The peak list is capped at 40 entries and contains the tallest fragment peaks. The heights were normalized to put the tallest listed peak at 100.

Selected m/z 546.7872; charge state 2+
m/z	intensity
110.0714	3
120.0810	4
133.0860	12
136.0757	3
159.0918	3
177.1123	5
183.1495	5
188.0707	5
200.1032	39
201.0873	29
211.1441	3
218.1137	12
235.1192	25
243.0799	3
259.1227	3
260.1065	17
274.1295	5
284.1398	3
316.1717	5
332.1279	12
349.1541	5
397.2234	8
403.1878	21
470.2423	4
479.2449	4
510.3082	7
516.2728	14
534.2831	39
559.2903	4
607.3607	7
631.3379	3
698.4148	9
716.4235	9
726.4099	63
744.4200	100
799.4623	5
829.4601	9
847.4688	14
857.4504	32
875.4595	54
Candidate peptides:
* HPWLPLMQA (0.99)
Mods: none; Chemical formula: C52H77N13O11S; Backbone bonds with an ion: 5 of 8; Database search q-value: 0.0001; From protein: Tuftelin-interacting protein 11 (TFIP11, Q9UBB9); Protein positions: 553-561; Precursor neutral mass: 1091.560 Da
Peak assignments: 110.0714 immonium H; 159.0918 immonium W; 183.1495 internal-LP-CO; 200.1032 y2-H2O; 201.0873 y2-NH3; 211.1441 internal-LP; 218.1137 y2; 235.1192 b2; 260.1065 internal-MQ; 284.1398 internal-PW; 316.1717 b5++; 332.1279 y3-NH3; 349.1541 y3; 397.2234 internal-PWL; 403.1878 b3-H2O; 470.2423 internal-PLMQ; 510.3082 internal-WLPL; 516.2728 b4-H2O; 534.2831 b4; 559.2903 y5; 607.3607 internal-PWLPL; 631.3379 b5; 716.4235 a6; 726.4099 b6-H2O; 744.4200 b6; 847.4688 a7; 857.4504 b7-H2O; 875.4595 b7

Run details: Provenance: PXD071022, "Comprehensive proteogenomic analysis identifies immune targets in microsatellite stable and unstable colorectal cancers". Origin (species): Homo sapiens. Sample conditions: material: primary tumor tissue (colon); clinical group: colorectal adenocarcinoma; extract: HLA class I peptides (W6/32 immunoprecipitation). Undigested sample; no protease applied. Instrument: Orbitrap Ascend.